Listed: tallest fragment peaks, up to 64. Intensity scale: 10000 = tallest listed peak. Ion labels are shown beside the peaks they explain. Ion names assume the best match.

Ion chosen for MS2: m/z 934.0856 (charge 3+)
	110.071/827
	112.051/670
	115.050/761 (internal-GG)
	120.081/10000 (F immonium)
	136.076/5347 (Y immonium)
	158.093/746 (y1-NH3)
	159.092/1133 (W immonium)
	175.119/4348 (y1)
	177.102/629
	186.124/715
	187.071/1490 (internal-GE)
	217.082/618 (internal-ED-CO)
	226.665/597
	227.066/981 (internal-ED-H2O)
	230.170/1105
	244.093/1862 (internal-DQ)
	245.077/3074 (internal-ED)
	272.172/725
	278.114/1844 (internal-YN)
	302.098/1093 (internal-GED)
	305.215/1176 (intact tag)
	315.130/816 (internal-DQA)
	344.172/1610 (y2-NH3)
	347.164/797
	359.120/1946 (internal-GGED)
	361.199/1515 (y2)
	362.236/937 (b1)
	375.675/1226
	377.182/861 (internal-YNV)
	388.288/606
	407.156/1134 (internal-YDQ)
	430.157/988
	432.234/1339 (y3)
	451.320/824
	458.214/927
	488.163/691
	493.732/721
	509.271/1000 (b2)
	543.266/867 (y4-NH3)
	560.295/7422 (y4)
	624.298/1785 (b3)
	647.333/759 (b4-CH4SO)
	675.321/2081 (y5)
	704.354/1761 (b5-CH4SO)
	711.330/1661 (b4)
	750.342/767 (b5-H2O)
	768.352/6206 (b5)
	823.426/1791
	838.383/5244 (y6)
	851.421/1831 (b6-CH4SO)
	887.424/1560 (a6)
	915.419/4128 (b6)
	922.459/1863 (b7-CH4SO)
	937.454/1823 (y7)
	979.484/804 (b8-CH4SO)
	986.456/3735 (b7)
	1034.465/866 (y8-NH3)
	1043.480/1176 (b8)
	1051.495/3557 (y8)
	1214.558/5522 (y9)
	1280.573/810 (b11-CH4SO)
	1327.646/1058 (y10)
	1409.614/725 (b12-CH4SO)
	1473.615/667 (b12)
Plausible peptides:
* [TMTpro]-GM[Oxidation]DSGFAGGEDEIYNVYDQAWR (0.99)
Modified residues: a TMTpro tag on the N-terminus and oxidation on M2 | Chemical formula: C116[13C]7H175N29[15N]2O42S | Theoretical neutral mass: 2799.2407 Da | Error: -2.0 ppm | Matched intensity: 88% | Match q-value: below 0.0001 | Organism: Homo sapiens | Order taken from the database: G9-E12

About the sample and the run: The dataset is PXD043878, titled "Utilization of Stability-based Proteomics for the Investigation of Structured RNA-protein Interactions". Sample: Homo sapiens. Recorded for this sample: strain: LNCaP; material: nuclear lysate. Digestion enzyme: trypsin. Instrument and fragmentation method: Orbitrap Exploris 480, HCD.